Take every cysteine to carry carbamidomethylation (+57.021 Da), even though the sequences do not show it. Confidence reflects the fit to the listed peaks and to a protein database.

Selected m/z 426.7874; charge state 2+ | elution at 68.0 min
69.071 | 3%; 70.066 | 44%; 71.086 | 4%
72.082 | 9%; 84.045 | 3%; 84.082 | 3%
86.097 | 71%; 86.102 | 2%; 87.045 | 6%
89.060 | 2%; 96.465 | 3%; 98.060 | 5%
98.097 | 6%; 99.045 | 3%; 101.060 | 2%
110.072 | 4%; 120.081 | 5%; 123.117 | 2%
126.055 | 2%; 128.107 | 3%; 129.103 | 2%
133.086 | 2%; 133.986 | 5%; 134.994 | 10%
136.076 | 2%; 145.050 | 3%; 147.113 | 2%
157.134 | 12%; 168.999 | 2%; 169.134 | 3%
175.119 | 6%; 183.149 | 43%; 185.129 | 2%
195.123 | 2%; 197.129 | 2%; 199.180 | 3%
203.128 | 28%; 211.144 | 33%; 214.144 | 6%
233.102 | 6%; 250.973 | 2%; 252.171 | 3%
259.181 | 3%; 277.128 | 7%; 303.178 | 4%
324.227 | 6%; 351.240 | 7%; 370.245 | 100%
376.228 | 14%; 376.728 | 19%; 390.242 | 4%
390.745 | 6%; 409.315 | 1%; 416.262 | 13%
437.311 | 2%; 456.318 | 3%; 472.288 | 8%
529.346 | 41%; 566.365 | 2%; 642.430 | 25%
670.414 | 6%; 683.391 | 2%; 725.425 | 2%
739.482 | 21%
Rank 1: IPILIQR
Match confidence: 50%
Not ruled out: IPILLQR, probability 50%
I/L variants: identical fragment masses.
Precursor neutral mass: 851.560 Da
Annotated peaks for the leading candidate: [(370.245, "y6++"), (86.097, "L/I immonium"), (70.066, "P immonium"), (183.149, "a2"), (529.346, "y4"), (211.144, "b2"), (642.430, "y5"), (739.482, "y6"), (416.262, "y3"), (175.119, "y1"), (324.227, "b3"), (303.178, "y2"), (84.045, "Q-NH3 immonium"), (437.311, "b4"), (409.315, "a4")]

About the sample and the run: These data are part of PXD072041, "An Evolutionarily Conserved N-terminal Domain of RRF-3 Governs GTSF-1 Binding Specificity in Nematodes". The study's record names Caenorhabditis briggsae and Pristionchus pacificus. Sample conditions: material: whole animals (gravid adults); genotype: wild type; treatment: IgG control (rabbit IgG); time: adult; extract: immunoprecipitation. Digest: trypsin. Which instrument and fragmentation? Q Exactive Plus and HCD.